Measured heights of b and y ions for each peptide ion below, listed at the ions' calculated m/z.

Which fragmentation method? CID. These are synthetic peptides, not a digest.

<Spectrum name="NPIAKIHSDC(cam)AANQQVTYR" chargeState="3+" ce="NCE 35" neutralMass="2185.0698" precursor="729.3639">
<data>
<peak mz="212.103" intensity="26" annotation="b2"/>
<peak mz="220.119" intensity="59" annotation="y3(2+)"/>
<peak mz="319.205" intensity="5" annotation="b6(2+)"/>
<peak mz="325.187" intensity="322" annotation="b3"/>
<peak mz="333.682" intensity="7" annotation="y5(2+)"/>
<peak mz="338.182" intensity="235" annotation="y2"/>
<peak mz="387.735" intensity="31" annotation="b7(2+)"/>
<peak mz="396.224" intensity="192" annotation="b4"/>
<peak mz="397.711" intensity="76" annotation="y6(2+)"/>
<peak mz="431.251" intensity="69" annotation="b8(2+)"/>
<peak mz="439.230" intensity="804" annotation="y3"/>
<peak mz="454.733" intensity="93" annotation="y7(2+)"/>
<peak mz="488.764" intensity="341" annotation="b9(2+)"/>
<peak mz="490.251" intensity="72" annotation="y8(2+)"/>
<peak mz="524.319" intensity="75" annotation="b5"/>
<peak mz="525.770" intensity="45" annotation="y9(2+)"/>
<peak mz="538.298" intensity="672" annotation="y4"/>
<peak mz="568.779" intensity="138" annotation="b10(2+)"/>
<peak mz="604.298" intensity="363" annotation="b11(2+)"/>
<peak mz="605.785" intensity="170" annotation="y10(2+)"/>
<peak mz="637.403" intensity="178" annotation="b6"/>
<peak mz="639.817" intensity="588" annotation="b12(2+)"/>
<peak mz="663.299" intensity="197" annotation="y11(2+)"/>
<peak mz="666.357" intensity="822" annotation="y5"/>
<peak mz="696.838" intensity="389" annotation="b13(2+)"/>
<peak mz="706.815" intensity="222" annotation="y12(2+)"/>
<peak mz="760.867" intensity="364" annotation="b14(2+)"/>
<peak mz="774.462" intensity="224" annotation="b7"/>
<peak mz="775.344" intensity="505" annotation="y13(2+)"/>
<peak mz="794.416" intensity="553" annotation="y6"/>
<peak mz="824.897" intensity="361" annotation="b15(2+)"/>
<peak mz="831.886" intensity="134" annotation="y14(2+)"/>
<peak mz="861.494" intensity="45" annotation="b8"/>
<peak mz="874.431" intensity="662" annotation="b16(2+)"/>
<peak mz="895.934" intensity="598" annotation="y15(2+)"/>
<peak mz="908.458" intensity="999" annotation="y7"/>
<peak mz="976.521" intensity="95" annotation="b9"/>
<peak mz="979.496" intensity="778" annotation="y8"/>
<peak mz="1050.533" intensity="236" annotation="y9"/>
<peak mz="1136.552" intensity="36" annotation="b10"/>
<peak mz="1207.589" intensity="47" annotation="b11"/>
<peak mz="1210.563" intensity="223" annotation="y10"/>
<peak mz="1278.626" intensity="93" annotation="b12"/>
<peak mz="1325.590" intensity="65" annotation="y11"/>
<peak mz="1392.669" intensity="23" annotation="b13"/>
<peak mz="1412.622" intensity="57" annotation="y12"/>
<peak mz="1549.681" intensity="5" annotation="y13"/>
<peak mz="1662.765" intensity="1" annotation="y14"/>
</data>
</Spectrum>

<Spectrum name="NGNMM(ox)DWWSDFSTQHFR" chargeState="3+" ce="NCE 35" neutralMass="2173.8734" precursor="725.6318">
<data>
<peak mz="230.127" intensity="18" annotation="y3(2+)"/>
<peak mz="286.115" intensity="48" annotation="b3"/>
<peak mz="294.156" intensity="11" annotation="y4(2+)"/>
<peak mz="322.187" intensity="65" annotation="y2"/>
<peak mz="344.680" intensity="15" annotation="y5(2+)"/>
<peak mz="388.196" intensity="13" annotation="y6(2+)"/>
<peak mz="417.155" intensity="78" annotation="b4"/>
<peak mz="459.246" intensity="56" annotation="y3"/>
<peak mz="519.244" intensity="96" annotation="y8(2+)"/>
<peak mz="562.760" intensity="317" annotation="y9(2+)"/>
<peak mz="564.190" intensity="66" annotation="b5"/>
<peak mz="587.305" intensity="42" annotation="y4"/>
<peak mz="655.799" intensity="516" annotation="y10(2+)"/>
<peak mz="679.217" intensity="137" annotation="b6"/>
<peak mz="748.839" intensity="349" annotation="y11(2+)"/>
<peak mz="775.385" intensity="40" annotation="y6"/>
<peak mz="806.352" intensity="616" annotation="y12(2+)"/>
<peak mz="865.297" intensity="44" annotation="b7"/>
<peak mz="879.870" intensity="494" annotation="y13(2+)"/>
<peak mz="922.453" intensity="53" annotation="y7"/>
<peak mz="945.390" intensity="999" annotation="y14(2+)"/>
<peak mz="1000.888" intensity="31" annotation="b16(2+)"/>
<peak mz="1030.922" intensity="33" annotation="y16(2+)"/>
<peak mz="1037.480" intensity="108" annotation="y8"/>
<peak mz="1051.376" intensity="20" annotation="b8"/>
<peak mz="1124.512" intensity="37" annotation="y9"/>
<peak mz="1138.408" intensity="15" annotation="b9"/>
<peak mz="1253.435" intensity="15" annotation="b10"/>
<peak mz="1310.591" intensity="11" annotation="y10"/>
<peak mz="1400.503" intensity="6" annotation="b11"/>
</data>
</Spectrum>

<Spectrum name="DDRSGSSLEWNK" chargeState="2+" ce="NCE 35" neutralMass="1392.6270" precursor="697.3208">
<data>
<peak mz="231.061" intensity="5" annotation="b2"/>
<peak mz="261.156" intensity="57" annotation="y2"/>
<peak mz="353.144" intensity="9" annotation="b7(2+)"/>
<peak mz="387.162" intensity="23" annotation="b3"/>
<peak mz="432.217" intensity="4" annotation="y7(2+)"/>
<peak mz="447.235" intensity="147" annotation="y3"/>
<peak mz="474.194" intensity="13" annotation="b4"/>
<peak mz="474.207" intensity="13" annotation="b9(2+)"/>
<peak mz="504.243" intensity="13" annotation="y9(2+)"/>
<peak mz="531.216" intensity="12" annotation="b5"/>
<peak mz="567.247" intensity="21" annotation="b10(2+)"/>
<peak mz="576.278" intensity="60" annotation="y4"/>
<peak mz="582.294" intensity="321" annotation="y10(2+)"/>
<peak mz="618.248" intensity="41" annotation="b6"/>
<peak mz="624.268" intensity="47" annotation="b11(2+)"/>
<peak mz="639.807" intensity="999" annotation="y11(2+)"/>
<peak mz="689.362" intensity="233" annotation="y5"/>
<peak mz="705.280" intensity="16" annotation="b7"/>
<peak mz="776.394" intensity="28" annotation="y6"/>
<peak mz="818.364" intensity="133" annotation="b8"/>
<peak mz="863.426" intensity="16" annotation="y7"/>
<peak mz="920.447" intensity="31" annotation="y8"/>
<peak mz="947.406" intensity="474" annotation="b9"/>
<peak mz="1007.479" intensity="38" annotation="y9"/>
<peak mz="1133.486" intensity="215" annotation="b10"/>
<peak mz="1163.580" intensity="2" annotation="y10"/>
<peak mz="1247.529" intensity="107" annotation="b11"/>
<peak mz="1278.607" intensity="1" annotation="y11"/>
</data>
</Spectrum>

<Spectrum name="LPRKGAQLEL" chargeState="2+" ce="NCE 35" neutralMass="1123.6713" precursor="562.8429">
<data>
<peak mz="211.144" intensity="13" annotation="b2"/>
<peak mz="261.145" intensity="19" annotation="y2"/>
<peak mz="276.684" intensity="2" annotation="b5(2+)"/>
<peak mz="312.203" intensity="7" annotation="b6(2+)"/>
<peak mz="374.229" intensity="37" annotation="y3"/>
<peak mz="376.232" intensity="150" annotation="b7(2+)"/>
<peak mz="379.724" intensity="11" annotation="y7(2+)"/>
<peak mz="432.774" intensity="214" annotation="b8(2+)"/>
<peak mz="457.775" intensity="60" annotation="y8(2+)"/>
<peak mz="495.340" intensity="81" annotation="b4"/>
<peak mz="497.296" intensity="999" annotation="b9(2+)"/>
<peak mz="502.287" intensity="7" annotation="y4"/>
<peak mz="506.301" intensity="635" annotation="y9(2+)"/>
<peak mz="552.362" intensity="20" annotation="b5"/>
<peak mz="573.324" intensity="3" annotation="y5"/>
<peak mz="623.399" intensity="71" annotation="b6"/>
<peak mz="630.346" intensity="1" annotation="y6"/>
<peak mz="751.457" intensity="230" annotation="b7"/>
<peak mz="758.441" intensity="43" annotation="y7"/>
<peak mz="864.541" intensity="197" annotation="b8"/>
<peak mz="914.542" intensity="16" annotation="y8"/>
<peak mz="993.584" intensity="21" annotation="b9"/>
<peak mz="1011.595" intensity="12" annotation="y9"/>
</data>
</Spectrum>

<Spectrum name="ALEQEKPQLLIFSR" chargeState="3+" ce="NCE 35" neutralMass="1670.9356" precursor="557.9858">
<data>
<peak mz="175.119" intensity="3" annotation="y1"/>
<peak mz="185.128" intensity="68" annotation="b2"/>
<peak mz="205.113" intensity="1" annotation="y3(2+)"/>
<peak mz="262.151" intensity="33" annotation="y2"/>
<peak mz="314.171" intensity="37" annotation="b3"/>
<peak mz="318.197" intensity="19" annotation="y5(2+)"/>
<peak mz="350.187" intensity="1" annotation="b6(2+)"/>
<peak mz="374.739" intensity="10" annotation="y6(2+)"/>
<peak mz="398.714" intensity="2" annotation="b7(2+)"/>
<peak mz="409.219" intensity="179" annotation="y3"/>
<peak mz="442.230" intensity="26" annotation="b4"/>
<peak mz="462.743" intensity="8" annotation="b8(2+)"/>
<peak mz="519.285" intensity="30" annotation="b9(2+)"/>
<peak mz="522.303" intensity="248" annotation="y4"/>
<peak mz="551.343" intensity="40" annotation="y9(2+)"/>
<peak mz="571.272" intensity="67" annotation="b5"/>
<peak mz="575.827" intensity="61" annotation="b10(2+)"/>
<peak mz="615.864" intensity="105" annotation="y10(2+)"/>
<peak mz="632.369" intensity="35" annotation="b11(2+)"/>
<peak mz="635.388" intensity="91" annotation="y5"/>
<peak mz="679.893" intensity="186" annotation="y11(2+)"/>
<peak mz="699.367" intensity="23" annotation="b6"/>
<peak mz="744.414" intensity="999" annotation="y12(2+)"/>
<peak mz="748.472" intensity="27" annotation="y6"/>
<peak mz="749.419" intensity="24" annotation="b13(2+)"/>
<peak mz="796.420" intensity="3" annotation="b7"/>
<peak mz="800.956" intensity="9" annotation="y13(2+)"/>
<peak mz="876.530" intensity="4" annotation="y7"/>
<peak mz="924.479" intensity="11" annotation="b8"/>
<peak mz="973.583" intensity="14" annotation="y8"/>
<peak mz="1037.563" intensity="22" annotation="b9"/>
<peak mz="1101.678" intensity="1" annotation="y9"/>
<peak mz="1150.647" intensity="11" annotation="b10"/>
<peak mz="1230.720" intensity="1" annotation="y10"/>
<peak mz="1263.731" intensity="1" annotation="b11"/>
</data>
</Spectrum>

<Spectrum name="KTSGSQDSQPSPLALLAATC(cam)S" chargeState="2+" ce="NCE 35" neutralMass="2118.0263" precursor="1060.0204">
<data>
<peak mz="317.182" intensity="1" annotation="b3"/>
<peak mz="367.128" intensity="72" annotation="y3"/>
<peak mz="374.203" intensity="5" annotation="b4"/>
<peak mz="438.165" intensity="71" annotation="y4"/>
<peak mz="461.235" intensity="13" annotation="b5"/>
<peak mz="508.736" intensity="22" annotation="b10(2+)"/>
<peak mz="509.202" intensity="110" annotation="y5"/>
<peak mz="552.252" intensity="3" annotation="b11(2+)"/>
<peak mz="589.294" intensity="34" annotation="b6"/>
<peak mz="622.286" intensity="111" annotation="y6"/>
<peak mz="657.320" intensity="6" annotation="b13(2+)"/>
<peak mz="692.839" intensity="93" annotation="b14(2+)"/>
<peak mz="704.321" intensity="118" annotation="b7"/>
<peak mz="735.371" intensity="97" annotation="y7"/>
<peak mz="749.381" intensity="37" annotation="b15(2+)"/>
<peak mz="791.353" intensity="119" annotation="b8"/>
<peak mz="805.923" intensity="58" annotation="b16(2+)"/>
<peak mz="806.408" intensity="81" annotation="y8"/>
<peak mz="841.441" intensity="172" annotation="b17(2+)"/>
<peak mz="876.960" intensity="227" annotation="b18(2+)"/>
<peak mz="919.412" intensity="999" annotation="b9"/>
<peak mz="919.492" intensity="999" annotation="y9"/>
<peak mz="927.484" intensity="339" annotation="b19(2+)"/>
<peak mz="1007.499" intensity="219" annotation="b20(2+)"/>
<peak mz="1016.464" intensity="243" annotation="b10"/>
<peak mz="1016.544" intensity="243" annotation="y10"/>
<peak mz="1103.496" intensity="298" annotation="b11"/>
<peak mz="1103.577" intensity="298" annotation="y11"/>
<peak mz="1200.549" intensity="763" annotation="b12"/>
<peak mz="1200.629" intensity="763" annotation="y12"/>
<peak mz="1313.633" intensity="162" annotation="b13"/>
<peak mz="1328.688" intensity="80" annotation="y13"/>
<peak mz="1384.670" intensity="258" annotation="b14"/>
<peak mz="1415.720" intensity="61" annotation="y14"/>
<peak mz="1497.754" intensity="350" annotation="b15"/>
<peak mz="1530.747" intensity="30" annotation="y15"/>
<peak mz="1610.838" intensity="416" annotation="b16"/>
<peak mz="1658.805" intensity="10" annotation="y16"/>
<peak mz="1681.875" intensity="332" annotation="b17"/>
<peak mz="1745.837" intensity="5" annotation="y17"/>
<peak mz="1752.913" intensity="255" annotation="b18"/>
<peak mz="1802.859" intensity="11" annotation="y18"/>
<peak mz="1853.960" intensity="55" annotation="b19"/>
<peak mz="1889.891" intensity="13" annotation="y19"/>
<peak mz="1990.939" intensity="1" annotation="y20"/>
</data>
</Spectrum>

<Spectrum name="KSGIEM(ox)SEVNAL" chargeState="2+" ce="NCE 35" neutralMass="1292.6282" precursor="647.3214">
<data>
<peak mz="203.139" intensity="17" annotation="y2"/>
<peak mz="216.134" intensity="2" annotation="b2"/>
<peak mz="273.156" intensity="1" annotation="b3"/>
<peak mz="317.182" intensity="44" annotation="y3"/>
<peak mz="375.179" intensity="1" annotation="b7(2+)"/>
<peak mz="386.240" intensity="43" annotation="b4"/>
<peak mz="416.250" intensity="24" annotation="y4"/>
<peak mz="489.234" intensity="13" annotation="b9(2+)"/>
<peak mz="515.282" intensity="42" annotation="b5"/>
<peak mz="545.293" intensity="11" annotation="y5"/>
<peak mz="546.255" intensity="115" annotation="b10(2+)"/>
<peak mz="581.774" intensity="999" annotation="b11(2+)"/>
<peak mz="632.325" intensity="23" annotation="y6"/>
<peak mz="662.318" intensity="44" annotation="b6"/>
<peak mz="749.350" intensity="20" annotation="b7"/>
<peak mz="779.360" intensity="13" annotation="y7"/>
<peak mz="878.392" intensity="99" annotation="b8"/>
<peak mz="908.403" intensity="28" annotation="y8"/>
<peak mz="977.461" intensity="226" annotation="b9"/>
<peak mz="1021.487" intensity="1" annotation="y9"/>
<peak mz="1078.509" intensity="5" annotation="y10"/>
<peak mz="1091.504" intensity="108" annotation="b10"/>
<peak mz="1162.541" intensity="16" annotation="b11"/>
<peak mz="1165.541" intensity="1" annotation="y11"/>
</data>
</Spectrum>

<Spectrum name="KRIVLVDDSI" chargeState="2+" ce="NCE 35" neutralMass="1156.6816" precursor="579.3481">
<data>
<peak mz="219.134" intensity="157" annotation="y2"/>
<peak mz="285.203" intensity="45" annotation="b2"/>
<peak mz="305.724" intensity="11" annotation="b5(2+)"/>
<peak mz="334.161" intensity="61" annotation="y3"/>
<peak mz="355.258" intensity="72" annotation="b6(2+)"/>
<peak mz="398.287" intensity="192" annotation="b3"/>
<peak mz="412.771" intensity="402" annotation="b7(2+)"/>
<peak mz="449.188" intensity="80" annotation="y4"/>
<peak mz="470.285" intensity="999" annotation="b8(2+)"/>
<peak mz="497.356" intensity="277" annotation="b4"/>
<peak mz="513.801" intensity="665" annotation="b9(2+)"/>
<peak mz="515.301" intensity="18" annotation="y9(2+)"/>
<peak mz="548.256" intensity="143" annotation="y5"/>
<peak mz="610.440" intensity="327" annotation="b5"/>
<peak mz="661.340" intensity="84" annotation="y6"/>
<peak mz="709.508" intensity="870" annotation="b6"/>
<peak mz="760.409" intensity="144" annotation="y7"/>
<peak mz="824.535" intensity="501" annotation="b7"/>
<peak mz="873.493" intensity="13" annotation="y8"/>
<peak mz="939.562" intensity="290" annotation="b8"/>
<peak mz="1026.594" intensity="74" annotation="b9"/>
<peak mz="1029.594" intensity="34" annotation="y9"/>
</data>
</Spectrum>

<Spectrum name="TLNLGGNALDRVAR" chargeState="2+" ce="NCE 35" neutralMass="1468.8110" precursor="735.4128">
<data>
<peak mz="215.139" intensity="27" annotation="b2"/>
<peak mz="246.156" intensity="38" annotation="y2"/>
<peak mz="329.182" intensity="110" annotation="b3"/>
<peak mz="345.224" intensity="392" annotation="y3"/>
<peak mz="400.741" intensity="29" annotation="y7(2+)"/>
<peak mz="442.266" intensity="71" annotation="b4"/>
<peak mz="457.762" intensity="34" annotation="y8(2+)"/>
<peak mz="486.273" intensity="54" annotation="y9(2+)"/>
<peak mz="499.287" intensity="21" annotation="b5"/>
<peak mz="501.326" intensity="999" annotation="y4"/>
<peak mz="514.783" intensity="69" annotation="y10(2+)"/>
<peak mz="556.309" intensity="54" annotation="b6"/>
<peak mz="563.304" intensity="35" annotation="b11(2+)"/>
<peak mz="571.325" intensity="110" annotation="y11(2+)"/>
<peak mz="612.838" intensity="34" annotation="b12(2+)"/>
<peak mz="616.353" intensity="37" annotation="y5"/>
<peak mz="648.357" intensity="24" annotation="b13(2+)"/>
<peak mz="670.352" intensity="39" annotation="b7"/>
<peak mz="684.889" intensity="68" annotation="y13(2+)"/>
<peak mz="729.437" intensity="121" annotation="y6"/>
<peak mz="741.389" intensity="50" annotation="b8"/>
<peak mz="800.474" intensity="31" annotation="y7"/>
<peak mz="854.473" intensity="71" annotation="b9"/>
<peak mz="914.517" intensity="10" annotation="y8"/>
<peak mz="969.500" intensity="298" annotation="b10"/>
<peak mz="971.538" intensity="23" annotation="y9"/>
<peak mz="1028.560" intensity="51" annotation="y10"/>
<peak mz="1125.601" intensity="128" annotation="b11"/>
<peak mz="1141.644" intensity="12" annotation="y11"/>
<peak mz="1224.670" intensity="54" annotation="b12"/>
<peak mz="1255.687" intensity="5" annotation="y12"/>
<peak mz="1295.707" intensity="305" annotation="b13"/>
<peak mz="1368.771" intensity="1" annotation="y13"/>
</data>
</Spectrum>